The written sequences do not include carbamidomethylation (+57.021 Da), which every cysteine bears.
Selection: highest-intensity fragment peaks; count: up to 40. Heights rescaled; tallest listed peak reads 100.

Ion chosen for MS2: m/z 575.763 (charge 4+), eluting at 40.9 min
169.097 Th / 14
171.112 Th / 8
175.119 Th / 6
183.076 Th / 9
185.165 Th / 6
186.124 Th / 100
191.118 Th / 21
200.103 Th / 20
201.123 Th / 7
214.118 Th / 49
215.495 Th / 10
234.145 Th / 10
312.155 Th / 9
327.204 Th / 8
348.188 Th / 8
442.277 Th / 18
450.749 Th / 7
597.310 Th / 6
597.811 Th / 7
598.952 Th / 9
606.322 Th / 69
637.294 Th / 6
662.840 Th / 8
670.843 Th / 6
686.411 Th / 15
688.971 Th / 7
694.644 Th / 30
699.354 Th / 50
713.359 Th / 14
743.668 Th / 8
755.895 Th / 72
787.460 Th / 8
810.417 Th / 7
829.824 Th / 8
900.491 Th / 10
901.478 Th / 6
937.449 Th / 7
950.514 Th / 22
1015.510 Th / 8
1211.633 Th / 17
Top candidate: AFGDDHDDRRDEDNLSPLGR 90%
Theoretical neutral mass: 2299.0214 Da | Explained intensity: 15% | Backbone bonds with an ion: 7 of 19 | Protein: Malic enzyme NAD-binding domain-containing protein (Esi_0061_0053, D8LQY2) | Position in protein: 176-195 | Organism: Ectocarpus siliculosus
Fragment matches:
169.097 Th / 14 "?"
171.112 Th / 8 "?"
175.119 Th / 6 "y1"
183.076 Th / 9 "?"
185.165 Th / 6 "?"
186.124 Th / 100 "?"
191.118 Th / 21 "a2"
200.103 Th / 20 "?"
201.123 Th / 7 "?"
214.118 Th / 49 "?"
215.495 Th / 10 "?"
234.145 Th / 10 "?"
312.155 Th / 9 "?"
327.204 Th / 8 "?"
348.188 Th / 8 "?"
442.277 Th / 18 "y4"
450.749 Th / 7 "?"
597.310 Th / 6 "?"
597.811 Th / 7 "?"
598.952 Th / 9 "y15^3+"
606.322 Th / 69 "?"
637.294 Th / 6 "y16^3+"
662.840 Th / 8 "?"
670.843 Th / 6 "?"
686.411 Th / 15 "?"
688.971 Th / 7 "?"
694.644 Th / 30 "y18^3+"
699.354 Th / 50 "?"
713.359 Th / 14 "?"
743.668 Th / 8 "y19^3+"
755.895 Th / 72 "?"
787.460 Th / 8 "?"
810.417 Th / 7 "?"
829.824 Th / 8 "b14^2+"
900.491 Th / 10 "?"
901.478 Th / 6 "?"
937.449 Th / 7 "?"
950.514 Th / 22 "?"
1015.510 Th / 8 "?"
1211.633 Th / 17 "?"

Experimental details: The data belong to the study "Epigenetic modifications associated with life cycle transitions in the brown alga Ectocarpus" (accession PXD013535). Organism(s): Ectocarpus siliculosus. Sample conditions: strain: Ec32; material: histones from isolated nuclei; extract: acid-extracted histones, SDS-PAGE gel band, protease digest. For digestion, trypsin was used. Fragmentation: HCD; instrument: Q Exactive HF-X.